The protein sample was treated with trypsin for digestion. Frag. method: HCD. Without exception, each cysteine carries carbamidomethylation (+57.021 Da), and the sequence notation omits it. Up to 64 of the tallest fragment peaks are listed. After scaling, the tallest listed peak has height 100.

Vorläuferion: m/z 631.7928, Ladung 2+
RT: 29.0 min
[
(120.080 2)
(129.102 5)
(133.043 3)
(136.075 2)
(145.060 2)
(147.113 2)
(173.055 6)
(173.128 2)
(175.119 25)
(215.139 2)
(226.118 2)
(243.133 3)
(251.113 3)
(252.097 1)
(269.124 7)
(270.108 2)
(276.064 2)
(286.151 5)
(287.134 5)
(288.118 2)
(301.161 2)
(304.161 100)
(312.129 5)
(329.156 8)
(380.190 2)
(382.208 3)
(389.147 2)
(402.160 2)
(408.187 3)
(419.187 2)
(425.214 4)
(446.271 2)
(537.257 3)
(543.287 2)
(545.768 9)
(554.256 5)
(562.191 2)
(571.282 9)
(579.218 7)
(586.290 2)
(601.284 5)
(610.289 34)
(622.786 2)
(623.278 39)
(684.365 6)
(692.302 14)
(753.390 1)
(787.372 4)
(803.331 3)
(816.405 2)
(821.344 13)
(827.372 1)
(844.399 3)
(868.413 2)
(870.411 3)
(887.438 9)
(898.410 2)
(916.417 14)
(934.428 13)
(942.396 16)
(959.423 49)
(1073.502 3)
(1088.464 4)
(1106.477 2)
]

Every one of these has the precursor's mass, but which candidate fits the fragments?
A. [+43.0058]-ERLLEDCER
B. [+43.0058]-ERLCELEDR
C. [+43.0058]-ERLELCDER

Candidate C.

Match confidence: 99%
Annotation:
133.04	imm. C(cam)
145.06	a(1)
173.06	b(1)
175.12	y(1)
215.14	int(LE-CO)
243.13	int(LE)
276.06	int(CD)
286.15	y(2)-H2O
287.13	y(2)-NH3
301.16	a(2)
304.16	y(2)
312.13	b(2)-NH3
329.16	b(2)
389.15	int(LCD)
402.16	y(3)-NH3
419.19	y(3)
425.21	b(3)-NH3
537.26	y(8)-NH3 2+
543.29	a(4)
545.77	y(8) 2+
554.26	b(4)-NH3
562.19	y(4)-NH3
571.28	b(4)
579.22	y(4)
622.79	parent-H2O 2+
623.28	parent-NH3 2+
684.37	b(5)
692.30	y(5)
803.33	y(6)-H2O
816.41	a(6)
821.34	y(6)
827.37	b(6)-NH3
844.40	b(6)
916.42	y(7)-H2O
934.43	y(7)
942.40	b(7)-NH3
959.42	b(7)
1073.50	y(8)-NH3
1088.46	b(8)